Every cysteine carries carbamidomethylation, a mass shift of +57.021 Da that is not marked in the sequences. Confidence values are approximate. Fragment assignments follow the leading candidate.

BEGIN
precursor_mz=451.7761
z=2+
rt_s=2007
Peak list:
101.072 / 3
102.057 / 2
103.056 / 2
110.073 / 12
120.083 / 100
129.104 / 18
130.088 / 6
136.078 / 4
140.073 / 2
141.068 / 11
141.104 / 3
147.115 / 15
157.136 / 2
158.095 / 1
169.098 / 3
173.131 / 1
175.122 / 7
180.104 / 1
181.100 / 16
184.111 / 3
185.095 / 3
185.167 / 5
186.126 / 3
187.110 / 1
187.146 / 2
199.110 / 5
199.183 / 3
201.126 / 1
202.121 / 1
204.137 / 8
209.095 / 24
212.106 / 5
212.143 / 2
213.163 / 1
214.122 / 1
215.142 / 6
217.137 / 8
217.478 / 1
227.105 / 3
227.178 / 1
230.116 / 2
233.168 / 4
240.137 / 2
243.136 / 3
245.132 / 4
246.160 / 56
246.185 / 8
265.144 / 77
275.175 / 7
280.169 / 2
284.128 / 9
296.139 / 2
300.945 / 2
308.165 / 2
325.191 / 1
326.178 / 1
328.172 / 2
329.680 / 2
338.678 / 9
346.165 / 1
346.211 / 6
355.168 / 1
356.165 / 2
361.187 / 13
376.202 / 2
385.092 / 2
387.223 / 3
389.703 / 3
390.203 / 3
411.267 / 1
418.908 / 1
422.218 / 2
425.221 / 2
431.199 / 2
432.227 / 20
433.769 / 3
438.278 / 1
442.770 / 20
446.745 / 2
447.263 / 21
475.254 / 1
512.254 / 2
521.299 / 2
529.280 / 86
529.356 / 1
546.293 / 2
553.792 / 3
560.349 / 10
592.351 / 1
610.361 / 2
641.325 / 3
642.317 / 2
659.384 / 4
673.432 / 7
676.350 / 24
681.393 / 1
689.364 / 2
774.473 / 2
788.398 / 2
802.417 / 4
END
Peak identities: y1 147.115, y2 204.137, y3 275.175, y4 346.211, y5 447.263, y6 560.349, y7 673.432, b2 230.116, y1-H2O 129.104, y1-NH3 130.088, y2-H2O 186.126, y2-NH3 187.110, b2-H2O 212.106, b3-H2O 325.191, b3-NH3 326.178, b4-H2O 438.278, b6-H2O 610.361, a1 101.072, a2 202.121, parent-H2O^2 442.770
Candidate: QTLITAAGK, 0.99
Modifications: none | Chemical formula: C39H71N11O13 | Precursor error: +15.9 ppm | Share of listed intensity explained: 18% | Precursor neutral mass: 901.538 Da
Likely interfering peptide: EPFPADAR (2+, m/z 451.73): y1 175.122, b2 227.105, y2 246.160, y3 361.187, y4 432.227, y5 529.280, y6 676.350

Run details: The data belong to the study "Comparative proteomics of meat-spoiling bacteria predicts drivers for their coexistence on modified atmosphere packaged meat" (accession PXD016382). The digest was prepared with trypsin. Precursors were fragmented using HCD; instrument: Q Exactive HF-X.